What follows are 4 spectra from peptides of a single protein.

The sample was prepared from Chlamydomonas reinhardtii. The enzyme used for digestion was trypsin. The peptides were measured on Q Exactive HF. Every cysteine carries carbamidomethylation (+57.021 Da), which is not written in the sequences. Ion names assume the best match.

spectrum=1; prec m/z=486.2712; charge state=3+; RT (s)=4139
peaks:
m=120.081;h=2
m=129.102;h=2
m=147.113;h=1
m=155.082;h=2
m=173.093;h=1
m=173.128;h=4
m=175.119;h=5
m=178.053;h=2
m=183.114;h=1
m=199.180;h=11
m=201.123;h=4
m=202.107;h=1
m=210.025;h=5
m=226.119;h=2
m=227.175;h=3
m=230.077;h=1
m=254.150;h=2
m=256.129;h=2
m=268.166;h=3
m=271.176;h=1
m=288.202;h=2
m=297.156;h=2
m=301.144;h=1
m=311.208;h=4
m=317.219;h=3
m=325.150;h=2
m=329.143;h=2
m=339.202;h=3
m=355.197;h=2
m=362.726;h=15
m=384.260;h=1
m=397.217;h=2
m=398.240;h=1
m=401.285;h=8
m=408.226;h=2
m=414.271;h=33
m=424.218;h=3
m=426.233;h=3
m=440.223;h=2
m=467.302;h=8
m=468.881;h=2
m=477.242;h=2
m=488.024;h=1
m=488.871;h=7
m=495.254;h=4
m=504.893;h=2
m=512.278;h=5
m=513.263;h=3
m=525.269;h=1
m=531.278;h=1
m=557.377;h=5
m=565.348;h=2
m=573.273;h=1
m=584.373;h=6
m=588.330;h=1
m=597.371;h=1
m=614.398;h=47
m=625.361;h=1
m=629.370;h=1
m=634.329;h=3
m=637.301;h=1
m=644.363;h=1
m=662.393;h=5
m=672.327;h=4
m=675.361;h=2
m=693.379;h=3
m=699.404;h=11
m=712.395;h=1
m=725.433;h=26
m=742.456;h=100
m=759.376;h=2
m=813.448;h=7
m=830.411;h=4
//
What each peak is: y(1)-H2O 129.102, y(1) 147.113, a(2) 173.128, b(2)-H2O 183.114, b(2) 201.123, b(3)-H2O 254.150, y(3) 317.219, b(4)-H2O 355.197, y(4) 414.271, b(5)-H2O 426.233, b(6)-H2O 513.263, b(6) 531.278, y(6) 584.373, b(7) 644.363, y(7) 699.404, y(8) 813.448
Rank 1: VTATASINDVAPGIK
How sure: 0.99
Probably co-isolated: LIQGGVLLR, 2+, precursor 484.82. Ions: y(1) 175.119, b(2) 227.175, y(2) 288.202, y(3) 401.285, y(5) 557.377, y(6) 614.398, y(7) 742.456

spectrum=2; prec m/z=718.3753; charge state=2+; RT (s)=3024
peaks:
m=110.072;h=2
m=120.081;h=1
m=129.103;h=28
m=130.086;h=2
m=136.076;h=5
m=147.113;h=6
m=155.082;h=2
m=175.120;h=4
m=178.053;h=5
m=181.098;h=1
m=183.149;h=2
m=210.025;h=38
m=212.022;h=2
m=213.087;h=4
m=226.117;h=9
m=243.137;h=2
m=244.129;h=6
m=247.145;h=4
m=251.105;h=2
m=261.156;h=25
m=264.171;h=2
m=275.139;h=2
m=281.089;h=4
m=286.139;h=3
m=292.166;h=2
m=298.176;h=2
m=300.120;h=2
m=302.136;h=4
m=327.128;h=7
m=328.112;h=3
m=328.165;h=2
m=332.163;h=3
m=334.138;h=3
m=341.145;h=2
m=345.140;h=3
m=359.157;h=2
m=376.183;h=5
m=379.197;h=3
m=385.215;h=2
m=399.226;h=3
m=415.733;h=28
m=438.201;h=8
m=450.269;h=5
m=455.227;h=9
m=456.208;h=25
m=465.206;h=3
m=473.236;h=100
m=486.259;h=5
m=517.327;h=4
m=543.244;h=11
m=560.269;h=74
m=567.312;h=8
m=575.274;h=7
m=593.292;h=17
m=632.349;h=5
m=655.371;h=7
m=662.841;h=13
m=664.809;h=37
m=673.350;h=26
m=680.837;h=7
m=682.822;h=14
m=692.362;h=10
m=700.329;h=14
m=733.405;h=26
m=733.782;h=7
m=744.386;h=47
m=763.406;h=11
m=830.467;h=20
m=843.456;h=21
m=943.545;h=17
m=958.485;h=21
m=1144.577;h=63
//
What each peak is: y(1)-H2O 129.103, y(1)-NH3 130.086, Y immonium 136.076, y(1) 147.113, PD internal 213.087, y(2)-NH3 244.129, YS internal 251.105, y(2) 261.156, a(2) 264.171, b(2)-NH3 275.139, DVA internal 286.139, b(2) 292.166, LSP internal 298.176, SPD internal 300.120, SVD internal 302.136, PDN internal 327.128, y(3)-NH3 359.157, y(3) 376.183, b(3) 379.197, DVAL internal 399.226, y(4)-H2O 455.227, y(4)-NH3 456.208, y(4) 473.236, y(5)-NH3 543.244, y(5) 560.269, b(5)-H2O 575.274, b(5) 593.292, y(6) 673.350, b(6) 692.362, y(7) 744.386, b(7) 763.406, y(8) 843.456, y(9) 958.485, y(11) 1144.577
Rank 1: KYSVDVALSPDNK
How sure: 0.99

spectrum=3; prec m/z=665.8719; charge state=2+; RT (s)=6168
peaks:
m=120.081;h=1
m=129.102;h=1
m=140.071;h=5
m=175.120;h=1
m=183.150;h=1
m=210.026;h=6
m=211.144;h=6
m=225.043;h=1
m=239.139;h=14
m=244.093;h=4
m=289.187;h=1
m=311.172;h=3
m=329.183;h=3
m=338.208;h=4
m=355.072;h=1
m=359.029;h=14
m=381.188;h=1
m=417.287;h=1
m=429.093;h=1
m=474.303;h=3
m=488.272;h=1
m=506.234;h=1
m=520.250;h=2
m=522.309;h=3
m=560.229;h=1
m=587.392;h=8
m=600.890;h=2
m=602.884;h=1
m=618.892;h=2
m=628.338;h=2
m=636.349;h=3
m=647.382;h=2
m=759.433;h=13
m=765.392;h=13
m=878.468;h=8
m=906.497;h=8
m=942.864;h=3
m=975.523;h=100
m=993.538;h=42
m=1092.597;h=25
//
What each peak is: F immonium 120.081, y(1)-H2O 129.102, b(1) 140.071, a(2) 211.144, b(2) 239.139, y(3) 289.187, b(3) 338.208, y(4) 417.287, y(5) 474.303, y(10)-H2O++ 488.272, y(6) 587.392, y(8) 759.433, y(9) 906.497, y(10)-H2O 975.523, y(10) 993.538, y(11) 1092.597
Rank 1: [+42.0106]-PVVSFGDIGKAAK
How sure: 0.99
Probably co-isolated: ADGIPIENYIAR, 2+, precursor 666.35. Ions: y(1) 175.120, b(3) 244.093, y(5) 636.349, y(6) 765.392, y(7) 878.468

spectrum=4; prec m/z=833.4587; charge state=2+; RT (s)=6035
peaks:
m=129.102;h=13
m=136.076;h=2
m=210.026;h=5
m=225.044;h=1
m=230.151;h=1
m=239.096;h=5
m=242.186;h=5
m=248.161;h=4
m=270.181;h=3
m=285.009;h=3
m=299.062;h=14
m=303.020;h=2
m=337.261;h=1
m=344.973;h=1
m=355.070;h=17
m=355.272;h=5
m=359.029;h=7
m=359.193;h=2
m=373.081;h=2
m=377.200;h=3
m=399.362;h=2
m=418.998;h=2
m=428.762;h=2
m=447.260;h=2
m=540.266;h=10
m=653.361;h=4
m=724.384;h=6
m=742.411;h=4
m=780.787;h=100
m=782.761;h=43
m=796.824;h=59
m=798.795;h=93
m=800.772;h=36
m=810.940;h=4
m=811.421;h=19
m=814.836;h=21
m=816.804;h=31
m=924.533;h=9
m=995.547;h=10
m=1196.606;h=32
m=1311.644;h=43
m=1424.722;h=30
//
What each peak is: y(1)-H2O 129.102, Y immonium 136.076, y(2)-H2O 230.151, b(2) 242.186, y(2) 248.161, b(3)-H2O 337.261, b(3) 355.272, y(3)-H2O 359.193, y(3) 377.200, y(4) 540.266, y(5) 653.361, y(6) 724.384, b(8) 742.411, y(7) 811.421, y(9) 995.547, y(12) 1196.606, y(13) 1311.644, y(14) 1424.722
Rank 1: LKLDGSGALSALYETK
How sure: 0.99

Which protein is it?
Uncharacterized protein (CHLRE_05g241950v5, A8I528).

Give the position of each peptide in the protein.
PVVSFGDIGKAAK (2-14), KYSVDVALSPDNK (67-79), VTATASINDVAPGIK (80-94), LKLDGSGALSALYETK (230-245).

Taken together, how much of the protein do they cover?
Coverage = 57/276 residues = 21%.